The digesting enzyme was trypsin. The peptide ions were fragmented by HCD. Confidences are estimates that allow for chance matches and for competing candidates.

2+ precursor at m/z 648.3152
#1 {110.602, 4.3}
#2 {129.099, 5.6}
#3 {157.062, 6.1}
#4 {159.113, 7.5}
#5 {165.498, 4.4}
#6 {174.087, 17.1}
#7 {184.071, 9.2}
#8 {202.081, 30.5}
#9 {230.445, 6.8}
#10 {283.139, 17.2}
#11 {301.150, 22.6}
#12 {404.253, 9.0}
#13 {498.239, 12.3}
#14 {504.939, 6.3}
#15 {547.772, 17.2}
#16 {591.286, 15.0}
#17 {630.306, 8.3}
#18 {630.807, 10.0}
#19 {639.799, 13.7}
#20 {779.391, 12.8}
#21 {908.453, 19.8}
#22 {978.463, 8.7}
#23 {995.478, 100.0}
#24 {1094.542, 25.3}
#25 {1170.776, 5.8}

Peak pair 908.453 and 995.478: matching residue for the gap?
The residue matching the gap of 87.025 is serine (S), residue mass 87.032.

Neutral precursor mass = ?
Using (m/z − 1.00728) × 2, the mass is 1294.616 Da.

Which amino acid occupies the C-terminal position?
Lysine, i.e. K.

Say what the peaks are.
  404.253 y3
  779.391 y6
  908.453 y7
  995.478 y8
  498.239 y8^2
  1094.542 y9
  547.772 y9^2
  591.286 y10^2
  202.081 b2
  301.150 b3
  978.463 y8-NH3
  184.071 b2-H2O
  283.139 b3-H2O
  174.087 a2
  639.799 precursor-NH3^2

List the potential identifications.
- NSVSENNFKEK - very high